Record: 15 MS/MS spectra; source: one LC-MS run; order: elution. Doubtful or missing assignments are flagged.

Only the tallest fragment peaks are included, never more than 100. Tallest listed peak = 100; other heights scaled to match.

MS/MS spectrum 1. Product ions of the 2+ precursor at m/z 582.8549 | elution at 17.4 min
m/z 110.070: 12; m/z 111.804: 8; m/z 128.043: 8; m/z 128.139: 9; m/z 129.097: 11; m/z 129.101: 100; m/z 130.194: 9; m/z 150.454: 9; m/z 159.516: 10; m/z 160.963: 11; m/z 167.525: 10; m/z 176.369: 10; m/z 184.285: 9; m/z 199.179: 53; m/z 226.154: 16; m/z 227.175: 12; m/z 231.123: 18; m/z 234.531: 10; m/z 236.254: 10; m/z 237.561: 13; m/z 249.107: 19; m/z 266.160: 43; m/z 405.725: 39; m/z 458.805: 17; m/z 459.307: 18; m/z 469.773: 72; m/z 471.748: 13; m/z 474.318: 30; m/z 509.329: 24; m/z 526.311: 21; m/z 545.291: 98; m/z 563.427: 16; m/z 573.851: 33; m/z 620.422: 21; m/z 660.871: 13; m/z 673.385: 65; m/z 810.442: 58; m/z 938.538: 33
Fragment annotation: no assignments
ID: unidentified

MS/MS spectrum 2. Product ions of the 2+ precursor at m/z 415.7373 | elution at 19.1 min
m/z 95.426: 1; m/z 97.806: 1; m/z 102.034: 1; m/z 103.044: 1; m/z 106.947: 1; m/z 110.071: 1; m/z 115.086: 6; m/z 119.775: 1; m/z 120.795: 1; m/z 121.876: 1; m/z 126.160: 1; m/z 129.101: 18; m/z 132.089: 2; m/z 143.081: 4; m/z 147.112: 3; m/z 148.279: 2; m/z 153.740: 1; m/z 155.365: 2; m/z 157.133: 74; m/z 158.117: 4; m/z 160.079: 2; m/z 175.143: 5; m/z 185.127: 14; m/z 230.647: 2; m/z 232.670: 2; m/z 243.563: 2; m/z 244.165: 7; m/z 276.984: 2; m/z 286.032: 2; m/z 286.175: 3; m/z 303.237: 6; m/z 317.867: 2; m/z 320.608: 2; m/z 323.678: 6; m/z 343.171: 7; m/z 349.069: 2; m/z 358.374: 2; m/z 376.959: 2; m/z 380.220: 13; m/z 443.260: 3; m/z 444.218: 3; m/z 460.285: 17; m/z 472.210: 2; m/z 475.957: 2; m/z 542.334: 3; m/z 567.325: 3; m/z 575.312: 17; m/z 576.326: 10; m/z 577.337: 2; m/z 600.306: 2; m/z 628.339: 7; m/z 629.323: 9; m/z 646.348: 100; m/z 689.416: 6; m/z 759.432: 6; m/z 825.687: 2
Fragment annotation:
y1	147.11
y4	460.29
y4++	230.65
y5	575.31
y6	646.35
y6++	323.68
b2	185.13
y1-H2O	129.10
y4-NH3	443.26
y6-H2O	628.34
y6-NH3	629.32
a2	157.13
internal AA-CO	115.09
internal AA	143.08
ID: LAADNKAK
Posterior probability: 50%
Runners-up: ALADNKAK 10%
The peaks leave doubt about the order of one residue pair.

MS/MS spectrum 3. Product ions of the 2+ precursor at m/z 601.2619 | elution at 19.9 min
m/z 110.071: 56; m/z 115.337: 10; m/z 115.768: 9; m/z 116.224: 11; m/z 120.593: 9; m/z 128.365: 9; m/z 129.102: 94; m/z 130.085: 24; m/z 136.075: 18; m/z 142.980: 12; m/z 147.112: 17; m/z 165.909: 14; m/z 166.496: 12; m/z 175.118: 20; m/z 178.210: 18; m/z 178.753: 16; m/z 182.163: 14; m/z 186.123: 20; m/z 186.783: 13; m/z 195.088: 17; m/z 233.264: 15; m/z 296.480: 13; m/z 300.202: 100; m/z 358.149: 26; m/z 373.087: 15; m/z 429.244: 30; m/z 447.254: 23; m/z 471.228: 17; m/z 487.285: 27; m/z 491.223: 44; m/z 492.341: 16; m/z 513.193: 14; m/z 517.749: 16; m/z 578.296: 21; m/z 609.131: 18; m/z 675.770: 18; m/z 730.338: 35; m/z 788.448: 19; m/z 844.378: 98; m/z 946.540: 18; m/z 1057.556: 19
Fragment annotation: no assignments
ID: no confident match

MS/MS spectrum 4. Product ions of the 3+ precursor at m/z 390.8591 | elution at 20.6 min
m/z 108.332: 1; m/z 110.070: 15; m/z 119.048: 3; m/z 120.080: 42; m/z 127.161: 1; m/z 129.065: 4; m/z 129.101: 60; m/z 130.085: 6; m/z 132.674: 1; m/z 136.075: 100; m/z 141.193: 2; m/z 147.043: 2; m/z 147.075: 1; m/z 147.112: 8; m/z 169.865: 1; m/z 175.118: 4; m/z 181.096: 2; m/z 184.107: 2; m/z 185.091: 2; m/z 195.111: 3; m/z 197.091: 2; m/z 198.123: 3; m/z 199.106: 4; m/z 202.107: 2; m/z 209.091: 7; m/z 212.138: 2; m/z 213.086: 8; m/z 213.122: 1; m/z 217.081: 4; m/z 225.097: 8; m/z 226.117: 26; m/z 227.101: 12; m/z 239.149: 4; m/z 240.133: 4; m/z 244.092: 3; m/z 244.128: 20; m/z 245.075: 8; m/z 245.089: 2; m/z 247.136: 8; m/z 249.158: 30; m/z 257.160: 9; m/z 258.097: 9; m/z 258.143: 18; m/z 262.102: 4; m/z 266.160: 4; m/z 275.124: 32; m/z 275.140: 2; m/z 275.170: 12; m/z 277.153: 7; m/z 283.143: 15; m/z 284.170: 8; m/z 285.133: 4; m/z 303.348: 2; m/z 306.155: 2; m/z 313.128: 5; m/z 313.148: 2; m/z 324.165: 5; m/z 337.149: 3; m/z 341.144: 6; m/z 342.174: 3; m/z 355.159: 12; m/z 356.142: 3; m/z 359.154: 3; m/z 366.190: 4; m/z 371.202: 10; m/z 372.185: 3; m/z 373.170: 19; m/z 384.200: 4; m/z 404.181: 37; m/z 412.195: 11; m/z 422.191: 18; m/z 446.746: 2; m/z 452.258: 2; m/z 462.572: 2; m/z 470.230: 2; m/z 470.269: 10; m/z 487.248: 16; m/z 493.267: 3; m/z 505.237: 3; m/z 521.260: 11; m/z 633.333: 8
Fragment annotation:
y1	147.11
y2	275.17
y4	487.25
y4++	244.13
b2	275.12
b3	422.19
b4	521.26
y1-H2O	129.10
y1-NH3	130.09
y2-H2O	257.16
y2-NH3	258.14
y3-H2O	372.19
y3-NH3	373.17
y6-H2O++	366.19
b3-H2O	404.18
a4	493.27
internal PD-CO	185.09
internal PD	213.09
internal DQ	244.09
internal HF	285.13
internal PDQ	341.14
internal HFV	384.20
H immonium	110.07
F immonium	120.08
Y immonium	136.08
ID: HHFVYPDQK
Posterior probability: 90%
Modifications: none | Chemical formula: C55H75N15O14

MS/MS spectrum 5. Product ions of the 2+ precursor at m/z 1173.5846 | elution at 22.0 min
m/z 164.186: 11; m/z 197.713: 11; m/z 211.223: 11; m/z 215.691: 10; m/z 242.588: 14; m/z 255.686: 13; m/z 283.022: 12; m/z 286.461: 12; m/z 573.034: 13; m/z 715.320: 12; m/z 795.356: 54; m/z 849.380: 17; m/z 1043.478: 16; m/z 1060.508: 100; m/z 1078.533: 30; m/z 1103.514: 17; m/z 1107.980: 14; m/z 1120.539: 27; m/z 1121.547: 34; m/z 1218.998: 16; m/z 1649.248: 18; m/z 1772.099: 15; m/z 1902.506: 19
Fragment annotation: no assignments
ID: no reliable match

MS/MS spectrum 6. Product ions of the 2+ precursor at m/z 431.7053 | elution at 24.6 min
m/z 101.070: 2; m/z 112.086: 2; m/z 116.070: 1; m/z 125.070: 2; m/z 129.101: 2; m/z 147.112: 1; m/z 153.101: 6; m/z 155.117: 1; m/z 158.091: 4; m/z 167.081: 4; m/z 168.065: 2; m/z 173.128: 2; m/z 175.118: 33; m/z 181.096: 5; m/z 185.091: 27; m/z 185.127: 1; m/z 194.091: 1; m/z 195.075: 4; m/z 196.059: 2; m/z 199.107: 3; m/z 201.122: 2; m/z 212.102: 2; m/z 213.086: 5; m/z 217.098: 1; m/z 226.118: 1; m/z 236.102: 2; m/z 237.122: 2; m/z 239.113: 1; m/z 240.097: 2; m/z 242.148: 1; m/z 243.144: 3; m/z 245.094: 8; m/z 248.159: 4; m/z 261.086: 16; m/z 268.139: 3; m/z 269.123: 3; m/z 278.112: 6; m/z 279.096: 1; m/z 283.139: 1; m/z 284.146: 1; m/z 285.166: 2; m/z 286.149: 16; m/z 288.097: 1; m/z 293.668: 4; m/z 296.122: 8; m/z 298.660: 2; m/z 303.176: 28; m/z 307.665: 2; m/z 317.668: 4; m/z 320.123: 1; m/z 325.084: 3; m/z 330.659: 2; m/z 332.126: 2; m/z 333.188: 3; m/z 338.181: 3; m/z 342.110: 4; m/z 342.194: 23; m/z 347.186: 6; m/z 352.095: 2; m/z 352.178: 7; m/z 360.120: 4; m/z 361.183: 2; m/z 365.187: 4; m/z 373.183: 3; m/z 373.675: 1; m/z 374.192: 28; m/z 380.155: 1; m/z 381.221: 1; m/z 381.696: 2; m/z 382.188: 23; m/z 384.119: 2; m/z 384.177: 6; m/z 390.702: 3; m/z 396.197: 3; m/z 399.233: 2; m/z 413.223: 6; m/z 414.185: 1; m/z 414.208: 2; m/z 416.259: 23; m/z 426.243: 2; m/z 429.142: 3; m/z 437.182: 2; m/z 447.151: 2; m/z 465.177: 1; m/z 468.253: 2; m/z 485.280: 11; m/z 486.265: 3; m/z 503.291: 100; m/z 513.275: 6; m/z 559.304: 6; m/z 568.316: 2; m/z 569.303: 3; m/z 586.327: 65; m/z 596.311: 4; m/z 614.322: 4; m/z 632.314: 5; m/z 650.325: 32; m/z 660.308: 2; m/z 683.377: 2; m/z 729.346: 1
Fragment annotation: no assignments
ID: no peptide assigned

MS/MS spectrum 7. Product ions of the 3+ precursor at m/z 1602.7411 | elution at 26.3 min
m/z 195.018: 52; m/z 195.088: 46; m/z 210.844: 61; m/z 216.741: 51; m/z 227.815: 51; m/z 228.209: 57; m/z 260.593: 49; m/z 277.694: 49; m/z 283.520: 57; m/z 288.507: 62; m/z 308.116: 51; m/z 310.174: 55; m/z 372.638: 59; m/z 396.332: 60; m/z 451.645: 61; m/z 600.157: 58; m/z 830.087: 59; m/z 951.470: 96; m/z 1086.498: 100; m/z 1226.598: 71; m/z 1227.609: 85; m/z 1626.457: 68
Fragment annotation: no assignments
ID: no confident match

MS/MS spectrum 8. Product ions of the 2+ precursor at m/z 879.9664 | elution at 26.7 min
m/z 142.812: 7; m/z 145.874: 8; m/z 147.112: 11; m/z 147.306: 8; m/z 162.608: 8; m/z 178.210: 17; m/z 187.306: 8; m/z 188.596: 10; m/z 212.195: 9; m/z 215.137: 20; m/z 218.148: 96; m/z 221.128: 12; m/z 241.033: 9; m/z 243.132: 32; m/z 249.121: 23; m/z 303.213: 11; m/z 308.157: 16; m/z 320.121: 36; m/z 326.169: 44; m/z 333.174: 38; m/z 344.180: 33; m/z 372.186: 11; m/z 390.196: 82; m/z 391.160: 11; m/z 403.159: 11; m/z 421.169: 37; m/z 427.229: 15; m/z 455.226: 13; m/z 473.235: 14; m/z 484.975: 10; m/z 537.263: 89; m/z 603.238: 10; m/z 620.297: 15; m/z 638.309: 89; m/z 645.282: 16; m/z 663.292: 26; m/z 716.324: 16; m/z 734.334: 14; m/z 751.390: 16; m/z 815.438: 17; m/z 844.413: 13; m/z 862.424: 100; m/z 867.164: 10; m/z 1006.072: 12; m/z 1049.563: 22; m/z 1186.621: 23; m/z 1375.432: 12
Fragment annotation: no assignments
ID: no reliable match

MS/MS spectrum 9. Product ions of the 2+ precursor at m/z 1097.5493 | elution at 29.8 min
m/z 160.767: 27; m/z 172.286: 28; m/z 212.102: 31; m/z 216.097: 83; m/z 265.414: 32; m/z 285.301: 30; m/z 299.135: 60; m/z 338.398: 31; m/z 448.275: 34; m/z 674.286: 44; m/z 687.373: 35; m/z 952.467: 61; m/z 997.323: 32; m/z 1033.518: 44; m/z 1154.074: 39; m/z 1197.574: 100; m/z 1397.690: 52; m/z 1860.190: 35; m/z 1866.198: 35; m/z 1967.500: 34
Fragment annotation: no assignments
ID: no confident match

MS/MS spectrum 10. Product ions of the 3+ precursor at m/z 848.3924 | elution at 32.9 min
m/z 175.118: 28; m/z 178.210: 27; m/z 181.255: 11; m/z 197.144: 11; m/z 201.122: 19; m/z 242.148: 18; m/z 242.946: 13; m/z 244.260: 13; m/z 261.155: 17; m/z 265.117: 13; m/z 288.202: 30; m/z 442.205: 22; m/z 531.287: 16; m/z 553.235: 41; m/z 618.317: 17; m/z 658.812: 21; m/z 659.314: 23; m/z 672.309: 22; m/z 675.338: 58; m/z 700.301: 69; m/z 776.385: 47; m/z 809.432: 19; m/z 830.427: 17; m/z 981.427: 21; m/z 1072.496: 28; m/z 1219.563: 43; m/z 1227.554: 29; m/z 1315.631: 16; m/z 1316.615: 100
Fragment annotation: no assignments
ID: unknown

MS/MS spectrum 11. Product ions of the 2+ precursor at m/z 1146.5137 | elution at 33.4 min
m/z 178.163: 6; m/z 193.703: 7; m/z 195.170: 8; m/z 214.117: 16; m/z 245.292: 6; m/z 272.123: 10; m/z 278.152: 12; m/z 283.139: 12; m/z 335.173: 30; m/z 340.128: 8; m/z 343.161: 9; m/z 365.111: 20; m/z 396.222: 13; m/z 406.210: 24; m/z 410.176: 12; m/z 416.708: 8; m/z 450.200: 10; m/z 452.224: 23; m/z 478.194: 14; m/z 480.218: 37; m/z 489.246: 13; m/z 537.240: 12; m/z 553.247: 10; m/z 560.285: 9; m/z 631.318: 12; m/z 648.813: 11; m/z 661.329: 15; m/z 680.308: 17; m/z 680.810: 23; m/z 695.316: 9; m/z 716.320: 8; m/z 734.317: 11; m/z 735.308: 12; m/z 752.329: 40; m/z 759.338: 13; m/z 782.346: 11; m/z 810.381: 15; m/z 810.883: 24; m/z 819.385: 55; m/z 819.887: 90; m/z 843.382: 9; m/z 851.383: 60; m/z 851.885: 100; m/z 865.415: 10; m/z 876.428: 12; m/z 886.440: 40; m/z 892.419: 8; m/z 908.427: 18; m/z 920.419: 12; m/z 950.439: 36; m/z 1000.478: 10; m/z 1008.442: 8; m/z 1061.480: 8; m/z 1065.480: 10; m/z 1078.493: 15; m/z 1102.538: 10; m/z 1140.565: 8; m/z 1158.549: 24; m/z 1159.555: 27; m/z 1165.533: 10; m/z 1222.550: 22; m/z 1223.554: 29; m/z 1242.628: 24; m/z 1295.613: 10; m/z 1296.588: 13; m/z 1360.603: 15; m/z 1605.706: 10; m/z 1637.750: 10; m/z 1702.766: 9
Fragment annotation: no assignments
ID: no confident match

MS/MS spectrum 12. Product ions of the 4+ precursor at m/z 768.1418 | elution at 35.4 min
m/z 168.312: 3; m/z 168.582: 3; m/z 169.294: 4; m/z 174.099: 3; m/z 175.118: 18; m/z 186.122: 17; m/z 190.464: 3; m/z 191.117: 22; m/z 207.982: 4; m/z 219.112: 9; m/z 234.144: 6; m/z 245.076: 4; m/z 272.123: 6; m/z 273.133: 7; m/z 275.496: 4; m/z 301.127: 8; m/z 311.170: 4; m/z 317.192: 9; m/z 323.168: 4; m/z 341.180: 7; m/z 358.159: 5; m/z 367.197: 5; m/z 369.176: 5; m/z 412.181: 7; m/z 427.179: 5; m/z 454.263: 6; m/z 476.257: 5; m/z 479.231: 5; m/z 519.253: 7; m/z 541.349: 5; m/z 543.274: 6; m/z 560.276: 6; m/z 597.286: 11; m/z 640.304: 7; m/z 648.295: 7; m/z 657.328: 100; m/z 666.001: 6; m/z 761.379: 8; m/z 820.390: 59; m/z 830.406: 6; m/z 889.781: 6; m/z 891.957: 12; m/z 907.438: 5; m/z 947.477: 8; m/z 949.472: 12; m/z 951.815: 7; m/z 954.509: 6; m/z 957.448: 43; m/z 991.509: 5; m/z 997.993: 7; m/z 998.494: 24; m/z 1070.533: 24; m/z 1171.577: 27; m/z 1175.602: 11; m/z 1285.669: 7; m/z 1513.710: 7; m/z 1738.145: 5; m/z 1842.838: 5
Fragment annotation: no assignments
ID: no reliable match

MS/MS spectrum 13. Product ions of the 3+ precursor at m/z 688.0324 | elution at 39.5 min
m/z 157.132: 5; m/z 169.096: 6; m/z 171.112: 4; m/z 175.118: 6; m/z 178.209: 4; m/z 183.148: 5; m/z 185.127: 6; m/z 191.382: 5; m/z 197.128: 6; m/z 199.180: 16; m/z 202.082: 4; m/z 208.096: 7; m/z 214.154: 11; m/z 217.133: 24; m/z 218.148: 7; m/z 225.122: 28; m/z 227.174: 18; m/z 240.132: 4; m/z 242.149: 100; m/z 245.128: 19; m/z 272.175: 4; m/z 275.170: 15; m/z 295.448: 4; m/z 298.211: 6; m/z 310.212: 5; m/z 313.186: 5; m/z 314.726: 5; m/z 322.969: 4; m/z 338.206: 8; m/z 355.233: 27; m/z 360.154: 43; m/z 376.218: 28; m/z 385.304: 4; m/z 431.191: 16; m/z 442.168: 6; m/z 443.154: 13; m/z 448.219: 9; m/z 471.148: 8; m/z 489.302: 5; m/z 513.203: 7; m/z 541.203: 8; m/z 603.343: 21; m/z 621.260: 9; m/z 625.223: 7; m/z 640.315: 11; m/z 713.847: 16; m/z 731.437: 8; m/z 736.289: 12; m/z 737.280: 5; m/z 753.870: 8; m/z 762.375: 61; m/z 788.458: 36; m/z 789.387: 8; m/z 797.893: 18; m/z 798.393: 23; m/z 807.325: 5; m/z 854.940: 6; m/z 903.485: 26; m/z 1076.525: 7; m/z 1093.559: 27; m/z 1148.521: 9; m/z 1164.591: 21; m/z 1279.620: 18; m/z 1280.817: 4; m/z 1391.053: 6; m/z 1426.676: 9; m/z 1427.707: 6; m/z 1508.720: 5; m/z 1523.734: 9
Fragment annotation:
y1	175.12
b2	171.11
b3	242.15
b6	603.34
b12	1279.62
a3	214.15
ID: IGAVYVPVDSDYPLERIR
Posterior probability: 35%

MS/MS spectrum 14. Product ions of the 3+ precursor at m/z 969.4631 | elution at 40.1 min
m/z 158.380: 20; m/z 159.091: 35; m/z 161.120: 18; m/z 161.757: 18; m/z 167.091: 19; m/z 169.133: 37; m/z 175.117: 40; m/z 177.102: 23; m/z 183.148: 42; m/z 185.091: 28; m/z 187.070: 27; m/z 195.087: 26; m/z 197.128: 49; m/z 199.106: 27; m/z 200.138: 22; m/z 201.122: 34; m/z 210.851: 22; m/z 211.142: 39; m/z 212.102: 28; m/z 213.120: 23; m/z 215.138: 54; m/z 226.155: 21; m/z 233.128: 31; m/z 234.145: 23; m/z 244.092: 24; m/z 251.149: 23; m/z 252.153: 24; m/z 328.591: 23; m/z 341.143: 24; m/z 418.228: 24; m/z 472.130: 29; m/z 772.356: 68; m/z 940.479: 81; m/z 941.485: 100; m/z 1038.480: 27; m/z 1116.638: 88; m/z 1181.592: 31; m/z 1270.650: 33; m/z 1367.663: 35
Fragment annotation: no assignments
ID: no confident match

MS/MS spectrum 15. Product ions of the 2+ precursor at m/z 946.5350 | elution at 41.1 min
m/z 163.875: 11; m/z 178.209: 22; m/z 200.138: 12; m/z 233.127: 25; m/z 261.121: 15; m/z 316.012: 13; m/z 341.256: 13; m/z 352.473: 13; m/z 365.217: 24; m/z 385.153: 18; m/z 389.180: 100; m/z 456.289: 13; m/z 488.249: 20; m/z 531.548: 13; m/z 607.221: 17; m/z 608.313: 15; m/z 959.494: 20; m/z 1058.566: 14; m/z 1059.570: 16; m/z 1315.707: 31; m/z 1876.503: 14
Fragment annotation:
y3	365.22
b8	959.49
b9	1058.57
b12	1315.71
y2-H2O	200.14
b9 M+1	1059.57
ID: NANRNYILVISGIVFAK
Posterior probability: 90%
Modifications: none | Chemical formula: C87H142N24O23

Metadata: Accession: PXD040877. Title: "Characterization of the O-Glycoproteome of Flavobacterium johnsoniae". The sample material stems from Flavobacterium johnsoniae UW101. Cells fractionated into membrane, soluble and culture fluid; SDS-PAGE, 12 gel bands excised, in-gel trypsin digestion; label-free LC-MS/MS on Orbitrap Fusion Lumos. Sample conditions: strain: UW101; material: soluble fraction; extract: SDS-PAGE gel bands, trypsin digest. Peptides were generated by digestion with trypsin. Acquired on Orbitrap Fusion Lumos.